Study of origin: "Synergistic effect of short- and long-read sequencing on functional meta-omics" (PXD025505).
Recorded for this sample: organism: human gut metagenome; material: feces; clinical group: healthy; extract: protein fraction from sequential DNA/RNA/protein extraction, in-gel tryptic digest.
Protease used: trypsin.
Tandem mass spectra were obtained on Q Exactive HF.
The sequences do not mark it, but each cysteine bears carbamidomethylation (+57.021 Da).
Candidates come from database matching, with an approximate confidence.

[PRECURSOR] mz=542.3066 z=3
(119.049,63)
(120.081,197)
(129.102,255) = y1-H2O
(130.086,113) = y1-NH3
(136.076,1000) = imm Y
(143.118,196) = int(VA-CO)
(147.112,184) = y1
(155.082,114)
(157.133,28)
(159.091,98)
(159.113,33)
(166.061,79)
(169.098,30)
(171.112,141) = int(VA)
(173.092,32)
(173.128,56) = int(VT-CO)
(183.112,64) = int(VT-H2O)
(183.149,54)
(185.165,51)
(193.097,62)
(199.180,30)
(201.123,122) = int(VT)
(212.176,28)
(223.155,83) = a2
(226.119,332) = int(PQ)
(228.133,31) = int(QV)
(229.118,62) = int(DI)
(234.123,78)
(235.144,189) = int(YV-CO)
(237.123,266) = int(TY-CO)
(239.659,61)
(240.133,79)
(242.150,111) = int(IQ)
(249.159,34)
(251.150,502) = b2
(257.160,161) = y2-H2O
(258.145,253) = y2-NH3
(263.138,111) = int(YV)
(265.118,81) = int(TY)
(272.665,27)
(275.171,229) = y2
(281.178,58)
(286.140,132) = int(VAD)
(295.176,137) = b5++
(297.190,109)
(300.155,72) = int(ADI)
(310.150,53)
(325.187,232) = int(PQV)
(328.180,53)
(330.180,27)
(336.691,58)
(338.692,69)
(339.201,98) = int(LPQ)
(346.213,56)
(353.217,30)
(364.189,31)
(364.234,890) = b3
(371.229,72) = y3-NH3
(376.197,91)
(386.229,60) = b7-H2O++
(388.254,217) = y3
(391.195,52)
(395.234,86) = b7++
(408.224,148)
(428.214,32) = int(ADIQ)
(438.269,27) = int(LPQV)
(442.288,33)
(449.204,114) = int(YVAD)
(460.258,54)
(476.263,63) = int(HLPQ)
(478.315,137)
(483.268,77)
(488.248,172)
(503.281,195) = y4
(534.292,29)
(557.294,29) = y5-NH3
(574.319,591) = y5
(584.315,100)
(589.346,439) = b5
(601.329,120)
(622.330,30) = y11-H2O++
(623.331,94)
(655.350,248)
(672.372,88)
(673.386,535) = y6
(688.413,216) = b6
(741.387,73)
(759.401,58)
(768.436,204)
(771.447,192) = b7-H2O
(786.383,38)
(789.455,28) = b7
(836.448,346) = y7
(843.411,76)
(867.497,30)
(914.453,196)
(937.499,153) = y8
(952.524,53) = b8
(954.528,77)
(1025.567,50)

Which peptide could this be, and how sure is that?
LHLPQVTYVADIQK
Certainty: near certain, 99%
Other possibilities: none close

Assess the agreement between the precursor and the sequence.
Theoretical m/z 542.3068; mass error -0.3 ppm.

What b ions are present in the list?
b2, b3, b5, b6, b7 and b8.

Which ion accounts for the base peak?
m/z 136.076, ion imm Y, the immonium ion of tyrosine.

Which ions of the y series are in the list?
y1, y2, y3, y4, y5, y6, y7 and y8.